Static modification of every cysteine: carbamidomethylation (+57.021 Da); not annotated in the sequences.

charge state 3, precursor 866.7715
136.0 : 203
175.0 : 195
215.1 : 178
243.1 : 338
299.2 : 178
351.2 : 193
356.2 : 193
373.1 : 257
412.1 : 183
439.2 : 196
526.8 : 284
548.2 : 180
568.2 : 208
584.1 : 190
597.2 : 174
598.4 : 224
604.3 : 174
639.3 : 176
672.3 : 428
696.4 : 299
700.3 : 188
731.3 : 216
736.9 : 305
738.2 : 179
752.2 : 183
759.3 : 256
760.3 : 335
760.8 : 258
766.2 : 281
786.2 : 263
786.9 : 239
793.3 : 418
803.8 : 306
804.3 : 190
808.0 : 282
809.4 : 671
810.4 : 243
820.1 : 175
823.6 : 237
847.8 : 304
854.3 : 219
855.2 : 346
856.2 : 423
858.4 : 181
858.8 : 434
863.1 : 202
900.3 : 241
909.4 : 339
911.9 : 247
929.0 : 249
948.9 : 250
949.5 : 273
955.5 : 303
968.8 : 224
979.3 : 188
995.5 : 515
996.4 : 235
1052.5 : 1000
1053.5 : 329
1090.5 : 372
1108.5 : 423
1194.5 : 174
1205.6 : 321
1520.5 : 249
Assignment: LELFM(ox)DNLSPSNLLWHGEIPTR (very likely)
PTMs: oxidation on M5
Molecular formula: C117H180N30O35S
Monoisotopic mass: 2597.2948 Da
Error: -0.8 ppm
Share of listed intensity explained: 34%
Cleavages seen: 10 of 21
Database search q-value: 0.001
From protein: Xaa-Pro aminopeptidase (Tery_3411, Q10Z13)
Residues: 74-95
Organism: Trichodesmium erythraeum
Precursor neutral mass: 2597.293 Da
Stretches of unproven order: L1-E2, F4-L8, P10-L13, G17-I19, P20-T21
Labelled peaks: 175.0 is y(1)+, 373.1 is y(3)+, 672.3 is y(6)+, 809.4 is y(7)+, 995.5 is y(8)+, 1108.5 is y(9)+, 760.3 is y(13)++, 803.8 is y(14)++, 786.2 is y(20)+++, 243.1 is b(2)+, 356.2 is b(3)+, 597.2 is y(5)-H2O+, 598.4 is y(5)-NH3+, 736.9 is b(13)-H2O++, 793.3 is b(14)-H2O++, 215.1 is a(2)+, 955.5 is b(16)-H2O++ or b(16)-NH3++, 810.4 is y(7)+ 13C, 996.4 is y(8)+ 13C

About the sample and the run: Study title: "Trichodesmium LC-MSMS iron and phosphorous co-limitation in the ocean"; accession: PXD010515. The sample material stems from Trichodesmium erythraeum IMS101. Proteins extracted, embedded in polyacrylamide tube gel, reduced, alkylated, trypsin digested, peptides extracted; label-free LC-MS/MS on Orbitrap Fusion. The sample: strain: IMS101. The proteins had been digested by trypsin. Run on Orbitrap Fusion. Fragment masses are of low resolution, good to about 0.5 m/z.